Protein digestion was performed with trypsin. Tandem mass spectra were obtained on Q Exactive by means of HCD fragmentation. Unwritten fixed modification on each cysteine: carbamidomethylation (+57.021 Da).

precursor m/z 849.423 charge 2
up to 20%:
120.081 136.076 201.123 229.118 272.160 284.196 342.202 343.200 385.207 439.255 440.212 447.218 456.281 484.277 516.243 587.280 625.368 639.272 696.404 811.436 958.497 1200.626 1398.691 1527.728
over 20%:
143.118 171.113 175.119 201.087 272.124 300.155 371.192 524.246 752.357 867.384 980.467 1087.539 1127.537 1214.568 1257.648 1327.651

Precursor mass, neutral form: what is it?
With 1.00728 as the proton mass, (m/z − 1.00728) × 2 = 1696.831 Da.

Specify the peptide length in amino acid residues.
A total of 15 residues.

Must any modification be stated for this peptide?
Modifications to report: none.

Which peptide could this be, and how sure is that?
VAEALSFIDIDSFDR
Posterior probability: 0.99

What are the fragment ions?
1214.568  y10
980.467  y8
867.384  y7
1127.537  y9
171.113  b2
371.192  b4
272.124  int(AEA)
300.155  b3
752.357  y6
1327.651  y11
524.246  y4
175.119  y1
143.118  a2
201.087  int(AE)
385.207  int(AEAL)
342.202  int(IDI)
639.272  y5
229.118  int(ID)
1398.691  y12
456.281  a5
201.123  int(LS)
484.277  b5
120.081  imm. F
272.160  a3
1527.728  y13
343.200  a4

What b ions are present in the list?
b2, b3, b4 and b5.

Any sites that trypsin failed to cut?
Count: 0.

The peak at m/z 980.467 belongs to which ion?
m/z 980.467 is identified as y8, representing the last 8 residues (IDIDSFDR), charge 1+.

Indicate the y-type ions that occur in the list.
y1, y4, y5, y6, y7, y8, y9, y10, y11, y12 and y13.